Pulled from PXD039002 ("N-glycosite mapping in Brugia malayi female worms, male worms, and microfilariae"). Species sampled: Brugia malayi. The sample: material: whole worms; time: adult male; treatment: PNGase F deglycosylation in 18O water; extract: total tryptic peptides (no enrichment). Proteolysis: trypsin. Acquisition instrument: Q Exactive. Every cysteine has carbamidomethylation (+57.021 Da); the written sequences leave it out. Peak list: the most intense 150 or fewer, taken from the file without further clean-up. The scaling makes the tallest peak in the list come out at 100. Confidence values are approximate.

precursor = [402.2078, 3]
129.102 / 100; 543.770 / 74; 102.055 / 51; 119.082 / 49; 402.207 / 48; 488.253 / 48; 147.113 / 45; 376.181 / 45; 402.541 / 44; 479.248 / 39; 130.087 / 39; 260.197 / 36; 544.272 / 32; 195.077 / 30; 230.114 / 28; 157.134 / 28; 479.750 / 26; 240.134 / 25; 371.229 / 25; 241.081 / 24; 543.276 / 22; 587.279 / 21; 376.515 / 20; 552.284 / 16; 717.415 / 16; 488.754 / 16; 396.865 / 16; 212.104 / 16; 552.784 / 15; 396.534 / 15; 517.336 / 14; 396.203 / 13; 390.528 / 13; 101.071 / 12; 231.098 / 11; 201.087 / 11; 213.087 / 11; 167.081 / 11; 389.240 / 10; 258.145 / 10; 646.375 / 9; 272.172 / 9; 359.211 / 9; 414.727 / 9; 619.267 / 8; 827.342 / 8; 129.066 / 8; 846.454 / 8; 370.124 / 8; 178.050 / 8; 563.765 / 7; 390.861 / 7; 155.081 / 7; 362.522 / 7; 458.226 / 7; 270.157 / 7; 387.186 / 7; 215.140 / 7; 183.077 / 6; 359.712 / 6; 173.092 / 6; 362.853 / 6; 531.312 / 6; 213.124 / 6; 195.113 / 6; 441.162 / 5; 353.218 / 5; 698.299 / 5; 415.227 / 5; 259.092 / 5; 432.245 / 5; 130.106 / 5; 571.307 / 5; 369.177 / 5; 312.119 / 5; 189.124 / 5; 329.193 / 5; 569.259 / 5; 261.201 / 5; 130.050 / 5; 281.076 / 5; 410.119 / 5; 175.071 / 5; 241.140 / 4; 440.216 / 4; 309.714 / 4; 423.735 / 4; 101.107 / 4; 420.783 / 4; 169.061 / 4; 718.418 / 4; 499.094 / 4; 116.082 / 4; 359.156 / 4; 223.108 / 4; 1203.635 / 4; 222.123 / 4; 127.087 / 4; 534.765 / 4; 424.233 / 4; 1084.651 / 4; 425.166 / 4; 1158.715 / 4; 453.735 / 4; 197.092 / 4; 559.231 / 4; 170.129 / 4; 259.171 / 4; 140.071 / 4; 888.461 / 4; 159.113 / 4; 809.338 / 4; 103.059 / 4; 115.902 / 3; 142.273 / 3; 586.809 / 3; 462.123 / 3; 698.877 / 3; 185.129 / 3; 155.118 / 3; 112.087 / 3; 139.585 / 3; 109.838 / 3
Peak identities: Imm-Q (101.071), Imm-K (101.107), Imm-E (102.055), Imm-E 13C (103.059), y1-H2O (129.102), y1-NH3 (130.087), y1-H2O 13C (130.106), y1 (147.113), internal EA-CO (173.092), internal EA-H2O (183.077), internal EA (201.087), b2-H2O (212.104), b2-NH3 (213.087), b2 (230.114), internal EE-CO (231.098), internal EK-H2O (240.134), internal EE-H2O (241.081), internal EK-H2O 13C (241.140), internal EK (258.145), internal EE (259.092), y4^2+ (259.171), y2 (260.197), y2 13C (261.201), b3 (359.156), y6^2+ (359.211), y6^2+ 13C (359.712), internal EKE-H2O (369.177), y3-H2O (371.229), internal EKE (387.186), y3 (389.240), precursor-H2O^3+ (396.203), precursor-NH3^3+ (396.534), precursor-NH3^3+ 13C (396.865), precursor^3+ (402.207), precursor^3+ 13C (402.541), y7-H2O^2+ (414.727), y7-H2O^2+ 13C (415.227), y7^2+ (423.735), y7^2+ 13C (424.233), internal EAEK (458.226), y8-H2O^2+ (479.248), y8-H2O^2+ 13C (479.750), y8^2+ (488.253), y8^2+ 13C (488.754), y4 (517.336), y9-H2O^2+ (543.276), y9-NH3^2+ (543.770), y9-NH3^2+ 13C (544.272), y9^2+ (552.284), y9^2+ 13C (552.784), b5 (559.231), y5 (646.375), y6 (717.415), y6 13C (718.418), y7 (846.454)
Putative peptide: TQEEAEKELK, 99%
Molecular formula: C50H85N13O21
Precursor error: +2.7 ppm
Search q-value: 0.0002
Protein: Glucose-6-phosphate isomerase (bma-gpi-1, A0A0I9NC48)
Location: 811-820
Taxon: Brugia malayi
Precursor neutral mass: 1203.602 Da
Residues the ladder does not order: none